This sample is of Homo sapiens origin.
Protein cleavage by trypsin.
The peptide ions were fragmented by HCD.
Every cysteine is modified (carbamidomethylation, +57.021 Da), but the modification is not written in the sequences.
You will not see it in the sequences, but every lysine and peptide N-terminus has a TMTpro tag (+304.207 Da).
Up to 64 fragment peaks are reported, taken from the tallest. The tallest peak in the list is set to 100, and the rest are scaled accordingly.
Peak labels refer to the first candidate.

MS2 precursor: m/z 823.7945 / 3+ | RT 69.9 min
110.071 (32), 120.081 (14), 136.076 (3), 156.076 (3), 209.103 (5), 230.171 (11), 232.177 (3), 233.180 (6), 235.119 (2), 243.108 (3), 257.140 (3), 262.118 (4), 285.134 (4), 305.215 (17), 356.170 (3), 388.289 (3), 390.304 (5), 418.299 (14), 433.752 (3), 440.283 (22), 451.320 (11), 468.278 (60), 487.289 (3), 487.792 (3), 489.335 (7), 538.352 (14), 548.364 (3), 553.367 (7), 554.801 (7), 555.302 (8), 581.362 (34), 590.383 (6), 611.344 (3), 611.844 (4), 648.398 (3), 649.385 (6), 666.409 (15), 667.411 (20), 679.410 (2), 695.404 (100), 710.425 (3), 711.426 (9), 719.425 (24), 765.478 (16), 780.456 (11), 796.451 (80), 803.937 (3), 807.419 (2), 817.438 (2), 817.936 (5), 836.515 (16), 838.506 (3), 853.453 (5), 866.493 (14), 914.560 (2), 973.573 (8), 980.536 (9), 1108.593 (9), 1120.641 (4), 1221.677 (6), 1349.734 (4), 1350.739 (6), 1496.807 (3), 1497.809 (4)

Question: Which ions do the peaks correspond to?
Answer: immonium H 110.071, immonium F 120.081, cleaved tag 305.215, internal-FHA 356.170, a1 390.304, b1 418.299, y1 451.320, y6++ 487.289, y6++ isotope 487.792, b2 489.335, y2 538.352, b3 590.383, y3-H2O 648.398, y3-NH3 649.385, y3 666.409, b4 719.425, y4 765.478, b11++ 817.438, y5 836.515, b5 866.493, y6 973.573, b6 980.536, b7 1108.593, y7 1120.641, b8 1221.677, b9 1349.734, b9 isotope 1350.739, b10 1496.807, b10 isotope 1497.809

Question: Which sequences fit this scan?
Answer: IATEFNQLQFHAVQSK
Chance of being right: 99%